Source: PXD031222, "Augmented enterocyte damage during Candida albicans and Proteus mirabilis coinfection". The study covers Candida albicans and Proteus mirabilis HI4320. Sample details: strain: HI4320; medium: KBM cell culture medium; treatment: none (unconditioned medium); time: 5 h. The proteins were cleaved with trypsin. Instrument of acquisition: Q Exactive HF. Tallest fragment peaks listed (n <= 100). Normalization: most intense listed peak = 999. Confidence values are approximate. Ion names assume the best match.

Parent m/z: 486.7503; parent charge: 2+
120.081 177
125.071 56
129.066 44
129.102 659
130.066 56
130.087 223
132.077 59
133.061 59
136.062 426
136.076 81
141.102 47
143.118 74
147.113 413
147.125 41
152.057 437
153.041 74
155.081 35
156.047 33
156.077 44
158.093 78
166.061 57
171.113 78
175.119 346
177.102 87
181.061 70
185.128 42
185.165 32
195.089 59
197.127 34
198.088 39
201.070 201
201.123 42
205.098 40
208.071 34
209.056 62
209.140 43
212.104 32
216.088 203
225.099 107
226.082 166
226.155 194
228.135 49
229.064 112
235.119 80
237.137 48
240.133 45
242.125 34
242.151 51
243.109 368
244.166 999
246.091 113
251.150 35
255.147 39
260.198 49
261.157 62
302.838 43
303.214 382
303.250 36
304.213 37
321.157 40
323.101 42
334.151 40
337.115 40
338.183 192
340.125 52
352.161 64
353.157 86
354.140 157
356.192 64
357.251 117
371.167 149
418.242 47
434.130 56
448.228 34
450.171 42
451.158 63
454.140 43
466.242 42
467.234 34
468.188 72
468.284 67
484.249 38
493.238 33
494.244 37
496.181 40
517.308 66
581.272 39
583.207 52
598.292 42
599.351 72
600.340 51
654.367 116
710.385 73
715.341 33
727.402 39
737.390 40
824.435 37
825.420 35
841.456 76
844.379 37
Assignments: 129.10 is y1-H2O, 130.09 is y1-NH3, 147.11 is y1, 226.16 is y2-H2O, 229.06 is b2-NH3, 244.17 is y2, 246.09 is b2, 356.19 is internal-NQL, 357.25 is y3, 371.17 is internal-QNQ, 468.28 is y4-NH3, 484.25 is internal-QNQL, 599.35 is y5, 710.39 is y6-NH3, 841.46 is y7
Rank 1: MNQNQLPK
Chance of being right: 99%
Modified residues: none; Formula: C40H69N13O13S; Calculated mass: 971.4859 Da; Precursor error: +0.2 ppm; Matched intensity: 33%; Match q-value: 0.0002; Source protein: Fumarate reductase subunit D (frdD, B4EWY4); Residues: 1-8; Species: Proteus mirabilis